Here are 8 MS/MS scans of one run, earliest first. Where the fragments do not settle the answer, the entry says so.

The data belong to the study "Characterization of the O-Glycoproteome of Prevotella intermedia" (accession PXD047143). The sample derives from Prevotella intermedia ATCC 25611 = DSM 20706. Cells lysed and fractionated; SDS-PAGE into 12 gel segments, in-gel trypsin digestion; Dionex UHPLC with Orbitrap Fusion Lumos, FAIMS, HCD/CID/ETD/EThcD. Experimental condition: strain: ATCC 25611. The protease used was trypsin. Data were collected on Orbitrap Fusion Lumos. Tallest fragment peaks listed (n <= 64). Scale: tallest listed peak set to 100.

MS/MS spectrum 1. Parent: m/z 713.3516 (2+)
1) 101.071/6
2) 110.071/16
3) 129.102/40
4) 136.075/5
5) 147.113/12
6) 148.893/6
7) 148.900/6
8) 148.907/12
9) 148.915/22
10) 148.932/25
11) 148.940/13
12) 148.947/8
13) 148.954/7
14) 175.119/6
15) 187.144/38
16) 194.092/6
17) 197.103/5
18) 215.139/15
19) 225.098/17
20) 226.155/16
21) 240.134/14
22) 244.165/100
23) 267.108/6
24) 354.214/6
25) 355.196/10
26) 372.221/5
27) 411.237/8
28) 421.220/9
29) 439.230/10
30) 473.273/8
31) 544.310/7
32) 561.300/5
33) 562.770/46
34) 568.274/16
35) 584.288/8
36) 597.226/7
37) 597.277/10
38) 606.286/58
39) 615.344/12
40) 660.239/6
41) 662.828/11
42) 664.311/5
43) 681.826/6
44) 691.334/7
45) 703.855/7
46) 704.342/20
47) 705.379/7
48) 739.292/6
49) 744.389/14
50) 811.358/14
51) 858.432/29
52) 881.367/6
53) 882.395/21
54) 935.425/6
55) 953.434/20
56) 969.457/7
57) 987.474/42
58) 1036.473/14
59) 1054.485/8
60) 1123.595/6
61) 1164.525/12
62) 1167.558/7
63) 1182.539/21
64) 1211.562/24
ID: TLSHENEAATQPK
Certainty: 99%
Other contenders: none in contention
Molecular formula: C59H96N18O23
Stretches of unproven order: none
Marked peaks: 244.165 is y2, 606.286 is y11 2+, 562.770 is y10 2+, 987.474 is y9, 129.102 is y1-H2O, 187.144 is a2, 858.432 is y8, 1211.562 is y11, 882.395 is b8, 1182.539 is b11, 704.342 is parent-H2O 2+, 953.434 is b9, 225.098 is internal SH, 226.155 is y2-H2O, 110.071 is imm(H), 568.274 is b5, 215.139 is b2, 744.389 is y7, 1036.473 is b10-H2O, 811.358 is b7, 1164.525 is b11-H2O, 147.113 is y1, 615.344 is y6, 662.828 is y12 2+, 355.196 is y3-NH3, 439.230 is b4, 597.277 is y11-H2O 2+, 421.220 is b4-H2O, 1054.485 is b10, 411.237 is a4, 473.273 is y4, 544.310 is y5, 969.457 is y9-H2O, 935.425 is b9-H2O, 267.108 is internal HE, 354.214 is y3-H2O, 101.071 is imm(Q), 372.221 is y3, 197.103 is internal SH-CO, 664.311 is b6-H2O

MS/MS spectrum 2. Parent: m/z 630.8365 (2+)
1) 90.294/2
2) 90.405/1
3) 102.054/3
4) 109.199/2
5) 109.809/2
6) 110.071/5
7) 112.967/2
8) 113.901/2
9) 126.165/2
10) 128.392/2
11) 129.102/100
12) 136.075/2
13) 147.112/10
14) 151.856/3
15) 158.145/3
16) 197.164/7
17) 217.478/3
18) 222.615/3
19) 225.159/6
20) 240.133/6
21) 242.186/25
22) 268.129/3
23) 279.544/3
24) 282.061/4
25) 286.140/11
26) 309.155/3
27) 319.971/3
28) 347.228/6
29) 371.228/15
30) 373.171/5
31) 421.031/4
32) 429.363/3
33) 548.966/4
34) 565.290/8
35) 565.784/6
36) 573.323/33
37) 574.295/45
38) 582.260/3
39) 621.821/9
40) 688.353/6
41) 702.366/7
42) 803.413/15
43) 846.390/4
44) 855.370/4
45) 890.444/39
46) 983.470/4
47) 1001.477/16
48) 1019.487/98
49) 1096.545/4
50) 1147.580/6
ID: IKESTEPETVK
Certainty: 75%
Other contenders: none in contention
Marked peaks: 129.102 is y1-H2O, 1019.487 is y9, 574.295 is y10 2+, 890.444 is y8, 573.323 is y5, 242.186 is b2, 1001.477 is y9-H2O, 803.413 is y7, 371.228 is b3, 147.112 is y1, 565.290 is y10-H2O 2+, 702.366 is y6, 347.228 is y3, 688.353 is b6, 1147.580 is y10, 565.784 is y10-NH3 2+, 225.159 is b2-NH3, 1096.545 is b10-H2O, 102.054 is imm(E)

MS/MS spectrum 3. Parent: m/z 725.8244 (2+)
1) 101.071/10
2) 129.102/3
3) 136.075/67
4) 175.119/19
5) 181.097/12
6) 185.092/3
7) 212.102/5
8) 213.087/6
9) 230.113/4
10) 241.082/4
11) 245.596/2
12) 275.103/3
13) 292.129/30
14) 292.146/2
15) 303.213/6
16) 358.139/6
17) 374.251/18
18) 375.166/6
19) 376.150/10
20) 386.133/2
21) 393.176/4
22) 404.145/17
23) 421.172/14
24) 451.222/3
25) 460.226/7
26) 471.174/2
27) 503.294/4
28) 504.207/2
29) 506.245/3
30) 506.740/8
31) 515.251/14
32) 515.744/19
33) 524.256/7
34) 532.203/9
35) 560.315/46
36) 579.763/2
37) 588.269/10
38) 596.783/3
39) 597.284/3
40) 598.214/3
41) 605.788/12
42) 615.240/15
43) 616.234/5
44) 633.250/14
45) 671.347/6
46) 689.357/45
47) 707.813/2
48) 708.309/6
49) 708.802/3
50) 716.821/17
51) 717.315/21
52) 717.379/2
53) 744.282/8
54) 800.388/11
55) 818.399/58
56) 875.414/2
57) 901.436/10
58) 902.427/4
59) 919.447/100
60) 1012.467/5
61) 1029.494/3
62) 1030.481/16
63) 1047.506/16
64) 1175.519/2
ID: (pyro)-EEYQTEEGEAKR
Certainty: 75%
Other contenders: none in contention
Marked peaks: 919.447 is y8, 136.075 is imm(Y), 818.399 is y7, 560.315 is y5, 689.357 is y6, 292.129 is internal YQ, 717.315 is parent-NH3 2+, 175.119 is y1, 515.744 is y9-NH3 2+, 374.251 is y3, 404.145 is b3, 716.821 is parent-H2O 2+, 1030.481 is y9-NH3, 1047.506 is y9, 615.240 is b5-H2O, 515.251 is y9-H2O 2+, 633.250 is b5, 421.172 is internal EYQ, 605.788 is y10 2+, 800.388 is y7-H2O, 901.436 is y8-H2O, 101.071 is imm(Q), 376.150 is a3, 532.203 is b4, 744.282 is b6-H2O, 524.256 is y9 2+, 460.226 is y8 2+, 303.213 is y2, 375.166 is internal YQT-H2O, 213.087 is a2, 671.347 is y6-H2O, 212.102 is internal QT-H2O, 503.294 is y4, 902.427 is y8-NH3, 230.113 is internal QT, 241.082 is b2, 393.176 is internal YQT, 597.284 is y10-H2O 2+ isotope, 596.783 is y10-H2O 2+, 1029.494 is y9-H2O, 451.222 is y8-H2O 2+, 504.207 is a4, 386.133 is b3-H2O

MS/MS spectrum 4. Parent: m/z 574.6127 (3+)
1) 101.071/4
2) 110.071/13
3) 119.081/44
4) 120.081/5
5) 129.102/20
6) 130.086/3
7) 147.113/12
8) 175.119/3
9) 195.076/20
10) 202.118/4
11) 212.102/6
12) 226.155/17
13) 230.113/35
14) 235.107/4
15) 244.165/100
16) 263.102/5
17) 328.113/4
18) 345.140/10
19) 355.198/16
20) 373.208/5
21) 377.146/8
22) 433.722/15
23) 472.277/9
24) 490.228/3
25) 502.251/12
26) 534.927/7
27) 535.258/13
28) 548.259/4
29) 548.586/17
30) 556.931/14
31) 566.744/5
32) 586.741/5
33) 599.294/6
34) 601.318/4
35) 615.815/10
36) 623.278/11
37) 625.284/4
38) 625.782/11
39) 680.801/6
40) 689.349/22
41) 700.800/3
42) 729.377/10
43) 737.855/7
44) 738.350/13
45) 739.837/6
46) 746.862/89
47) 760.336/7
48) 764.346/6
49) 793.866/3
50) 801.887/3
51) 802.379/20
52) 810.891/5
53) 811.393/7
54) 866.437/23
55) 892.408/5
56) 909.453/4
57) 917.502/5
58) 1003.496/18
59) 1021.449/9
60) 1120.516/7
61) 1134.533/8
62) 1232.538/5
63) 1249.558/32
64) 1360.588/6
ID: TQDFNLHHQEVEPK
Certainty: 99%
Other contenders: none in contention
Molecular formula: C75H112N22O25
Stretches of unproven order: N5-L6
Marked peaks: 244.165 is y2, 746.862 is y12 2+, 230.113 is b2, 866.437 is y7, 689.349 is y11 2+, 129.102 is y1-H2O, 802.379 is y13-NH3 2+, 1003.496 is y8, 226.155 is y2-H2O, 355.198 is y3-H2O, 433.722 is y7 2+, 738.350 is y12-NH3 2+, 110.071 is imm(H), 502.251 is y8 2+, 147.113 is y1, 625.782 is b10 2+, 345.140 is b3, 729.377 is y6, 615.815 is y10 2+, 472.277 is y4, 377.146 is internal DFN, 811.393 is y13 2+ isotope, 737.855 is y12-H2O 2+, 739.837 is b12 2+, 212.102 is b2-H2O, 373.208 is y3, 263.102 is internal DF, 120.081 is imm(F), 810.891 is y13 2+, 1232.538 is b10-H2O, 601.318 is y5, 101.071 is imm(Q), 235.107 is internal DF-CO, 328.113 is b3-NH3, 202.118 is a2, 801.887 is y13-H2O 2+, 130.086 is y1-NH3, 490.228 is internal DFNL

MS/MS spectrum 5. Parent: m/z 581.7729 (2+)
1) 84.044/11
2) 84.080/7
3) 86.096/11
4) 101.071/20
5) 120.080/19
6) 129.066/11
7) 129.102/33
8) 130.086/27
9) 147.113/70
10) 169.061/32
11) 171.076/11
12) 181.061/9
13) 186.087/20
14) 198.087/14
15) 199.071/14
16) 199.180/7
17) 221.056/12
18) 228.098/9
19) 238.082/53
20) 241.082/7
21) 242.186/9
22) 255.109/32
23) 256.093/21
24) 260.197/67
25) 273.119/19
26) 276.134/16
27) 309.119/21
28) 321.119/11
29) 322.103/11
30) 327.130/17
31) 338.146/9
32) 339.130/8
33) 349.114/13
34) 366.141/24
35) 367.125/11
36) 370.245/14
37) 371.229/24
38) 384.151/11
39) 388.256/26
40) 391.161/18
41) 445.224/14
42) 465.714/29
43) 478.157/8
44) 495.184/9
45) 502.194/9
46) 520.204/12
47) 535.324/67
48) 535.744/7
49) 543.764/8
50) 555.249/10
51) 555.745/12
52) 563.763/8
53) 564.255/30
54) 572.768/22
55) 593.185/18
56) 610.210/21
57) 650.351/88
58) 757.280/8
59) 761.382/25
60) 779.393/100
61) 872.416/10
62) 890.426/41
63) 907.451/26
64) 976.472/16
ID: GQSQ(-nh3)EDFQLK
Certainty: 65%
Other contenders: GQ(-nh3)SQEDFQLK, 10%
Same sequence; the site is what is uncertain.
Marked peaks (top candidate): 779.393 is y6, 650.351 is y5, 147.113 is y1, 260.197 is y2, 535.324 is y4, 890.426 is y7, 129.102 is y1-H2O, 255.109 is b3-H2O, 169.061 is b2-NH3, 130.086 is y1-NH3, 388.256 is y3, 761.382 is y6-H2O, 371.229 is y3-NH3, 366.141 is b4-H2O, 572.768 is parent-H2O 2+, 256.093 is b3-NH3, 610.210 is b6-H2O, 309.119 is internal QSQ(-nh3)-H2O, 101.071 is imm(Q), 186.087 is b2, 273.119 is b3, 120.080 is imm(F), 391.161 is internal DFQ, 327.130 is internal QSQ(-nh3), 276.134 is internal FQ, 199.071 is internal SQ(-nh3), 370.245 is y3-H2O, 520.204 is internal EDFQ, 367.125 is b4-NH3, 384.151 is b4, 171.076 is internal SQ(-nh3)-CO, 86.096 is imm(L/I), 84.044 is imm(E-H2O), 872.416 is y7-H2O, 495.184 is b5-H2O, 181.061 is internal SQ(-nh3)-H2O, 242.186 is y2-H2O, 757.280 is b7-H2O, 241.082 is internal Q(-nh3)E, 84.080 is imm(K-NH3)

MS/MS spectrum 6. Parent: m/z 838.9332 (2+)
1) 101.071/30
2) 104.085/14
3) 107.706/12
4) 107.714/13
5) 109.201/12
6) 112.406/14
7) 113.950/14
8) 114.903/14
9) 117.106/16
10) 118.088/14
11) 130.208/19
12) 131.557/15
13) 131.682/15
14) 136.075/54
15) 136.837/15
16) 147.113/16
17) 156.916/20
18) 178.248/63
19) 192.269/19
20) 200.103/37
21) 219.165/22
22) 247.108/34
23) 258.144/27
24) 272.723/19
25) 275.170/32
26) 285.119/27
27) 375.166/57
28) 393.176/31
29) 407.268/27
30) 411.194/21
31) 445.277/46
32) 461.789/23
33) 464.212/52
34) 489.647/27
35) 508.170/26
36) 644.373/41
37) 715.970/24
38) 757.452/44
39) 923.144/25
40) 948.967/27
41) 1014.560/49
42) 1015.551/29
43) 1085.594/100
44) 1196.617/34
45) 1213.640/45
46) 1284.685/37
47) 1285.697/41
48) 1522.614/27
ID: YTQAQAQ(deam)QIQAGIQK
Certainty: 70%
Other contenders: YTQAQAQQ(deam)IQAGIQK, 30%
Same sequence; the site is what is uncertain.
Marked peaks (top candidate): 1085.594 is y10, 375.166 is b3-H2O, 136.075 is imm(Y), 464.212 is b4, 1014.560 is y9, 445.277 is y4, 1213.640 is y11, 757.452 is y7, 1285.697 is y12 isotope, 644.373 is y6, 1284.685 is y12, 200.103 is internal QA, 247.108 is b2-H2O, 1196.617 is y11-NH3, 275.170 is y2, 393.176 is b3, 101.071 is imm(Q), 258.144 is y2-NH3, 147.113 is y1

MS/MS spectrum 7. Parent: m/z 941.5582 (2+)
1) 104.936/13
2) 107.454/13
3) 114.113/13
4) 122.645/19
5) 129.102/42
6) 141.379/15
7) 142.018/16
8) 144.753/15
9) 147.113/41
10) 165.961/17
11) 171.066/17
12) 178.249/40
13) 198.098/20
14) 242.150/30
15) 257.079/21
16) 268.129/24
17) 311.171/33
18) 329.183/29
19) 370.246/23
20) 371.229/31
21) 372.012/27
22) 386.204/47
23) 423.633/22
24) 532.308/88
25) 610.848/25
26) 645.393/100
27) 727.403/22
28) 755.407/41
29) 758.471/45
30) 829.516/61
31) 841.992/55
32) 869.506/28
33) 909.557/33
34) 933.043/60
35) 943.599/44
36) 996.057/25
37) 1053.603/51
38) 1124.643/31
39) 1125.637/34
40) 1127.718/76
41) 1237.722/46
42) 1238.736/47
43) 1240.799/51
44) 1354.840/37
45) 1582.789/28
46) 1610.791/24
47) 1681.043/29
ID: AKEAQNLK(cam)LAIIGSQLK
Certainty: 75%
Other contenders: none in contention
Marked peaks: 645.393 is y6, 532.308 is y5, 1127.718 is y10, 829.516 is y8, 933.043 is parent-NH3 2+, 841.992 is y15 2+, 1240.799 is y11, 1053.603 is b9, 386.204 is internal IGSQ, 1238.736 is b11 isotope, 1237.722 is b11, 758.471 is y7, 129.102 is y1-H2O, 755.407 is b7, 147.113 is y1, 1354.840 is y12, 1125.637 is b10 isotope, 311.171 is b3-H2O, 1124.643 is b10, 371.229 is y3-NH3, 242.150 is internal QL, 329.183 is b3, 610.848 is b11-NH3 2+, 370.246 is y3-H2O

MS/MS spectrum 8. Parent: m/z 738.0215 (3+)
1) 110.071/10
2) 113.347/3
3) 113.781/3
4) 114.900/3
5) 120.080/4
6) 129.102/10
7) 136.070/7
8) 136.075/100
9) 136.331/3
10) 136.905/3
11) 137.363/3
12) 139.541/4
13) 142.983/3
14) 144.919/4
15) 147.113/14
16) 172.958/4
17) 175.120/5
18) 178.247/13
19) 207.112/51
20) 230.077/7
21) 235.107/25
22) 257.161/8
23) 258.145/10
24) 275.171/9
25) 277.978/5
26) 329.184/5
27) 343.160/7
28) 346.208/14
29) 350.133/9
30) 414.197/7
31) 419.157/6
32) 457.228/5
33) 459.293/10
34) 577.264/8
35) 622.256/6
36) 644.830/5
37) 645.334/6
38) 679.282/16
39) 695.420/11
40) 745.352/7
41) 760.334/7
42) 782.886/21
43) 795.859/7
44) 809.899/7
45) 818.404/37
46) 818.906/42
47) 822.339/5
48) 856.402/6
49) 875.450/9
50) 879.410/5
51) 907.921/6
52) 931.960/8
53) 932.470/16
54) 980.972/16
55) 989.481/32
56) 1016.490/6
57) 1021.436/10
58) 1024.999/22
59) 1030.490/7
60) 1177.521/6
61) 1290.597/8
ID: YADNLAFEH(cam)HFDVHLAQK
Certainty: 35%
Other contenders: YADNLAFEHH(cam)FDVHLAQK, 35%
Same sequence; the site is what is uncertain.
Marked peaks (top candidate): 136.075 is imm(Y), 207.112 is a2, 818.906 is y13 2+ isotope, 818.404 is y13 2+, 989.481 is y16 2+, 235.107 is b2, 1024.999 is y17 2+, 782.886 is y12 2+, 980.972 is y16-NH3 2+, 932.470 is y15 2+ isotope, 346.208 is y3, 147.113 is y1, 695.420 is y6, 258.145 is y2-NH3, 129.102 is y1-H2O, 459.293 is y4, 110.071 is imm(H), 350.133 is b3, 275.171 is y2, 931.960 is y15 2+, 577.264 is b5, 257.161 is y2-H2O, 414.197 is internal ADNL, 230.077 is internal DN, 343.160 is internal DNL, 1016.490 is y17-NH3 2+, 645.334 is y10 2+ isotope, 644.830 is y10 2+, 329.184 is y3-NH3, 120.080 is imm(F)